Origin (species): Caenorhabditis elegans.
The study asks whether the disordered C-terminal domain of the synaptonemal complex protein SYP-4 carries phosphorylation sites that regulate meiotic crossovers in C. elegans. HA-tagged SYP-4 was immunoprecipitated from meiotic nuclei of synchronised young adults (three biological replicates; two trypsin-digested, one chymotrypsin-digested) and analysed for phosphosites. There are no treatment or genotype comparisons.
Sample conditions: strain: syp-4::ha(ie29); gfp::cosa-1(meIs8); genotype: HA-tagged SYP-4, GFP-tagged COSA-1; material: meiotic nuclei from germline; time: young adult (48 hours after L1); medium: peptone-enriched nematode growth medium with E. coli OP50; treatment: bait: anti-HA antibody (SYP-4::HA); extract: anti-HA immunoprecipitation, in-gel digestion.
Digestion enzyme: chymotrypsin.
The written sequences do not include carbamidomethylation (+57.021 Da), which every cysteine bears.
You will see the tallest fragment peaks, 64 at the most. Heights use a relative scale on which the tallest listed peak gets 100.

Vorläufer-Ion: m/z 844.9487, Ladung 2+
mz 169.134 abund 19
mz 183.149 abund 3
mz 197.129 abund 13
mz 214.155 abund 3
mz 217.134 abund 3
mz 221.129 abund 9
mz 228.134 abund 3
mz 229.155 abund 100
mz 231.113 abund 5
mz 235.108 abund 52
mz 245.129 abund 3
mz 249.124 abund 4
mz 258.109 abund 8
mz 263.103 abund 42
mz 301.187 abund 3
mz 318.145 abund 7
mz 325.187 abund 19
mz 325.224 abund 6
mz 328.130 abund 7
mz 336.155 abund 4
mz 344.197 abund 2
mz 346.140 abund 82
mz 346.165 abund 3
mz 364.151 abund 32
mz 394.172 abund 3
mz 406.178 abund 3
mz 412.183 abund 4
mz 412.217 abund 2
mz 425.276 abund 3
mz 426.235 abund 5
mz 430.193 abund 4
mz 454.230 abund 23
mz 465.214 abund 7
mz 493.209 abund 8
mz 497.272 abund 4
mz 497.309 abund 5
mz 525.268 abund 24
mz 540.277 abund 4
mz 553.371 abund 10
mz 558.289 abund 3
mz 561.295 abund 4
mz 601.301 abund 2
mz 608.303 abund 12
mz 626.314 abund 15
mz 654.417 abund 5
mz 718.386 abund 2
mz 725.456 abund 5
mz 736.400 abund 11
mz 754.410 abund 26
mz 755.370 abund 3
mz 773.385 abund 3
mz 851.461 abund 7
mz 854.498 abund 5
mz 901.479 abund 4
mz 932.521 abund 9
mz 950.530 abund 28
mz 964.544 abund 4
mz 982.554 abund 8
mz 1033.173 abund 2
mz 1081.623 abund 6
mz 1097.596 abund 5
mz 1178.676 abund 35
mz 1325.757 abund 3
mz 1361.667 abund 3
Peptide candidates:
- DFTFPVQEATKPVPL	0.99
Calculated mass: 1687.8821 Da
Precursor mass error: +0.4 ppm
Cleavages seen: 12 of 14
Protein match: tRNA-dihydrouridine(47) synthase [NAD(P)(+)] (CELE_Y37E11B.5, Q9TYN2)
Location: 384-398
Neutral mass: 1687.883 Da
What each peak is: internal PV-CO = 169.134, internal PV = 197.129, internal FP-CO = 217.134, internal FT-CO = 221.129, internal VQ = 228.134, y2 = 229.155, internal FT-H2O = 231.113, a2 = 235.108, internal FP = 245.129, internal FT = 249.124, internal QE = 258.109, b2 = 263.103, internal ATK = 301.187, internal PVQ = 325.187, internal KPV = 325.224, a3 = 336.155, internal FPV = 344.197, b3-H2O = 346.140, b3 = 364.151, y4 = 425.276, internal QEAT = 430.193, internal PVQE = 454.230, b4-H2O = 493.209, internal PVQEA = 525.268, y5 = 553.371, internal PVQEAT = 626.314, y6 = 654.417, y7 = 725.456, y8 = 854.498, y9-H2O = 964.544, y9 = 982.554, y10 = 1081.623, y11 = 1178.676, y12 = 1325.757, b12 = 1361.667